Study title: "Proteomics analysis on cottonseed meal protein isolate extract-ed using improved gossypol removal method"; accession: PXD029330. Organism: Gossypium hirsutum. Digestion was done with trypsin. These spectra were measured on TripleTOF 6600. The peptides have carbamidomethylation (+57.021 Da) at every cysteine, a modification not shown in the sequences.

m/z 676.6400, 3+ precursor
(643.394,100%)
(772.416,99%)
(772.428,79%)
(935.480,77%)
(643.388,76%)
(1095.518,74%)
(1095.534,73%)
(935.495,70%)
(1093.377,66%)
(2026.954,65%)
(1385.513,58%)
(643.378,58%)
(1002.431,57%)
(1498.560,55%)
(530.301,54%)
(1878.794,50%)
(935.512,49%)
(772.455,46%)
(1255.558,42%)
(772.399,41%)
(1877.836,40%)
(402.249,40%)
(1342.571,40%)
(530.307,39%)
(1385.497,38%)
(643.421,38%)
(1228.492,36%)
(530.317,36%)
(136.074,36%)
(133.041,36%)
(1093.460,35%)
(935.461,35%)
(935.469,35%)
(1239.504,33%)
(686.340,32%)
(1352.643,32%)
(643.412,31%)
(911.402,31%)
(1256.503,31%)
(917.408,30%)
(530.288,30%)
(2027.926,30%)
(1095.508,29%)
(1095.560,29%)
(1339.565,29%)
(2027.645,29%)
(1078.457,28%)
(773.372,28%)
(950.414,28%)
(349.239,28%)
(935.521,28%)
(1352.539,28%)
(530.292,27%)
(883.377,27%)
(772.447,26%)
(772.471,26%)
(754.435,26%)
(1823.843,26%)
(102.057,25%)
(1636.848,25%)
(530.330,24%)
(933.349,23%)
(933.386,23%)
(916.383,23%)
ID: GTHYLNSCCYELQNLR
How sure: secure, 99%
Modified residues: only the fixed ones; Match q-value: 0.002; Protein's organism: Gossypium hirsutum; Termini: one end was not made by the enzyme; Order taken from the database: G1-N6, N14-R16
Annotated peaks: 136.074: imm Y; 402.249: y3; 530.307: y4; 643.388: y5; 754.435: y6-18; 772.428: y6; 773.372: b7; 933.386: b8; 935.495: y7; 1095.518: y8; 1228.492: a10; 1255.558: y9; 1256.503: b10; 1342.571: y10; 1385.513: b11